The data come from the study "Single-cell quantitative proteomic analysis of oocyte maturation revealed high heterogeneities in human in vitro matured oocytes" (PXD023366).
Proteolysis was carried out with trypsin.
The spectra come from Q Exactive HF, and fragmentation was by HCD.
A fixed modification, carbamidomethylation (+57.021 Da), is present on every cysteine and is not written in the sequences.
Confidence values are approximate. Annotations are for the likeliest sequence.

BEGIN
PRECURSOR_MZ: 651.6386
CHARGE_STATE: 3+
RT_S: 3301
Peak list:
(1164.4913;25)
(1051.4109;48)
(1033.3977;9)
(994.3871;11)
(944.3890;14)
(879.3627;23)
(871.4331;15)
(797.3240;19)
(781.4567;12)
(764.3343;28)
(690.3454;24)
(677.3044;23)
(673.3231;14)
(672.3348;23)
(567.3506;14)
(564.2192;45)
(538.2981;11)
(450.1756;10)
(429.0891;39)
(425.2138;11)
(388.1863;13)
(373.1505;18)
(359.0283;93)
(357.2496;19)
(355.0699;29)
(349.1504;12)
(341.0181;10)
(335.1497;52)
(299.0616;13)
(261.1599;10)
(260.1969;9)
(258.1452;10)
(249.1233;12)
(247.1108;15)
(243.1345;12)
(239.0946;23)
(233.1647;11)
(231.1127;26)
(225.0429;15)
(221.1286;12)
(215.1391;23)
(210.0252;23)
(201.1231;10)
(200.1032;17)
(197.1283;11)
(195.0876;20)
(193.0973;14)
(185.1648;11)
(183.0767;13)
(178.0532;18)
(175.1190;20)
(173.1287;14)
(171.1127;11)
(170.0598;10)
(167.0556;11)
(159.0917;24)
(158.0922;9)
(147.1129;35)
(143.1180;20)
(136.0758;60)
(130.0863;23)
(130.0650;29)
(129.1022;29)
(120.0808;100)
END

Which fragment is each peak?
175.1190 [y1] | 335.1497 [y2] | 450.1756 [y3] | 564.2192 [y4] | 677.3044 [y5] | 764.3343 [y6] | 879.3627 [y7] | 994.3871 [y8] | 1051.4109 [y9] | 1164.4913 [y10] | 243.1345 [b2] | 690.3454 [b6] | 158.0922 [y1-17] | 1033.3977 [y9-18] | 388.1863 [b3-18] | 672.3348 [b6-18] | 673.3231 [b6-17] | 215.1391 [a2] | 349.1504 [int YAN] | 136.0758 [immonium Y]

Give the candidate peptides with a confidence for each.
ELYANVVLGDDSLNDCR 99%
Looks chimeric with: GHATDEWFLLSSHIPLK, charge 3, m/z 651.01; its peaks: 147.1129 [y1] | 195.0876 [b2] | 260.1969 [y2] | 357.2496 [y3] | 781.4567 [y7] | 797.3240 [b7] | 944.3890 [b8]